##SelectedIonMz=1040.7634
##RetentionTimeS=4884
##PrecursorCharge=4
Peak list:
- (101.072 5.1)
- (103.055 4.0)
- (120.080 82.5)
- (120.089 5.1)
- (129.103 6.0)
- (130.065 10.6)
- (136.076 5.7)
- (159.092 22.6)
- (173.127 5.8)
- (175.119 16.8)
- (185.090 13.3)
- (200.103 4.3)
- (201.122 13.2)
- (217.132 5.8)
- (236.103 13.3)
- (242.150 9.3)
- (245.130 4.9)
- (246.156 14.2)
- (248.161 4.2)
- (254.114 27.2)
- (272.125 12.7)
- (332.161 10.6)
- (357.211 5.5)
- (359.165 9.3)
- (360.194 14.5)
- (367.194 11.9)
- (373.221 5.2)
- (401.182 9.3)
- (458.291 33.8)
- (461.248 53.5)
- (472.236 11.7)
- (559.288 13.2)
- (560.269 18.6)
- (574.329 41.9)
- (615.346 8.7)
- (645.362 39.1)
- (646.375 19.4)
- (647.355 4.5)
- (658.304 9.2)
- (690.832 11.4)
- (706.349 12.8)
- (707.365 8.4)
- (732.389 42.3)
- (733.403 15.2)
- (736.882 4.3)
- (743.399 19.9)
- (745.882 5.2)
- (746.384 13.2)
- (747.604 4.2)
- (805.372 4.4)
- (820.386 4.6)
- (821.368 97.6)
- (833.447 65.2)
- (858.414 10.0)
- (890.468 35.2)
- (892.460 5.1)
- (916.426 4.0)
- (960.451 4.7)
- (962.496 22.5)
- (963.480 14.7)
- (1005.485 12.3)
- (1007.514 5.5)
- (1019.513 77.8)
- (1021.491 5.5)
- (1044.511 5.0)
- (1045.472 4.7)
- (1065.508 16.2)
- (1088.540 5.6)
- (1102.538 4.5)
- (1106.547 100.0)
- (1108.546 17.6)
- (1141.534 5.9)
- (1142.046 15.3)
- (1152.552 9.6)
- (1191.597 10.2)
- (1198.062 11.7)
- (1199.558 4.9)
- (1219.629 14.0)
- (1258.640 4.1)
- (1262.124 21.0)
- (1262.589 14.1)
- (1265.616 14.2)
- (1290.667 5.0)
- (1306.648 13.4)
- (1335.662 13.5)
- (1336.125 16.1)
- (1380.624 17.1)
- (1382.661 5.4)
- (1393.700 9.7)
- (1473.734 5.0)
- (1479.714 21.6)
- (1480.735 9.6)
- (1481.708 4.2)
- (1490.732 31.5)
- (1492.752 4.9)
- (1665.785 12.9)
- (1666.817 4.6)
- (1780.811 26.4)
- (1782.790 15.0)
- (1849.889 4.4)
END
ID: RSN(deam)SIFDPFSLDVWDPFKELQFPSSLSGETSAITNAR
Conf.: good, 95%
PTMs: deamidation on N3; Elemental formula: C187H279N47O61; Calculated monoisotopic mass: 4159.0175 Da; Intensity explained: 71%; Bond coverage: 29 of 36; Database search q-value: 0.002; Source protein: 17.8 kDa class I heat shock protein (HSP17.8, Q9LNW0); Residues: 13-49; Species: Arabidopsis thaliana
Identified fragments: {"immonium Q": 101.07, "immonium F": 120.08, "immonium W": 159.09, "SI-CO internal": 173.13, "y1": 175.12, "PS internal": 185.09, "SI internal": 201.12, "PF-CO internal": 217.13, "LQ internal": 242.15, "PF internal": 245.13, "y2": 246.16, "PSS-H2O internal": 254.11, "PSS internal": 272.13, "PFS internal": 332.16, "b3": 359.17, "y3": 360.19, "PFK internal": 373.22, "DVW internal": 401.18, "y4": 461.25, "b5": 559.29, "PFSLD internal": 560.27, "y5": 574.33, "PFKEL internal": 615.35, "y6": 645.36, "b12²⁺": 690.83, "b6": 706.35, "y7": 732.39, "y15-H2O²⁺": 736.88, "y15²⁺": 745.88, "b7": 821.37, "y8": 833.45, "y9": 962.50, "y10": 1019.51, "b9": 1065.51, "y11-H2O": 1088.54, "y11": 1106.55, "b19²⁺": 1141.53, "b10": 1152.55, "b20²⁺": 1198.06, "y12": 1219.63, "b21²⁺": 1262.12, "b11": 1265.62, "y13": 1306.65, "b22²⁺": 1335.66, "b12": 1380.62, "y14": 1393.70, "y15-NH3": 1473.73, "b13": 1479.71, "y15": 1490.73, "b14": 1665.79, "b15": 1780.81}

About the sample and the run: Sampled organism(s): Arabidopsis thaliana. The sample: strain: Col-0; material: seedling nuclei; time: 15-day-old seedlings; medium: MS medium with 1% sucrose; extract: nuclear protein extract. The digestion used trypsin. MS/MS acquired on Q Exactive Plus.